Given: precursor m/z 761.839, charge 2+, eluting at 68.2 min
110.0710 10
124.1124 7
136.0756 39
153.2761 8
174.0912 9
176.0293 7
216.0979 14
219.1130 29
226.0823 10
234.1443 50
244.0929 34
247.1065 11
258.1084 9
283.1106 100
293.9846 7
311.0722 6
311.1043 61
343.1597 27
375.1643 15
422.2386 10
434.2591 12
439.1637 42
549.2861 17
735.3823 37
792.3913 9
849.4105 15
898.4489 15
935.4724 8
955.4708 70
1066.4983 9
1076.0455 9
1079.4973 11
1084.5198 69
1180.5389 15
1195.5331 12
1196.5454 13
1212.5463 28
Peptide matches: {"M[Oxidation]YQEGYSVDSISK": "99%"}
Matched intensity: 68%
Cleavages seen: 8 of 12
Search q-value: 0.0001
Precursor neutral mass: 1521.663 Da
What each peak is: {"234.14": "y2", "434.26": "y4", "549.29": "y5", "735.38": "y7", "898.45": "y8", "955.47": "y9", "1084.52": "y10", "311.10": "b2", "439.16": "b3", "1066.50": "y10-H2O", "1195.53": "y11-NH3", "247.11": "b2-CH4SO", "375.16": "b3-CH4SO", "283.11": "a2", "258.11": "internal QE", "136.08": "imm(Y)", "1196.55": "y11-NH3 isotope"}

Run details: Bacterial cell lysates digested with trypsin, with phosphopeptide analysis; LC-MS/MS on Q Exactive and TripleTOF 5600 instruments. The sample: organism: Helicobacter pylori. Proteolysis: trypsin.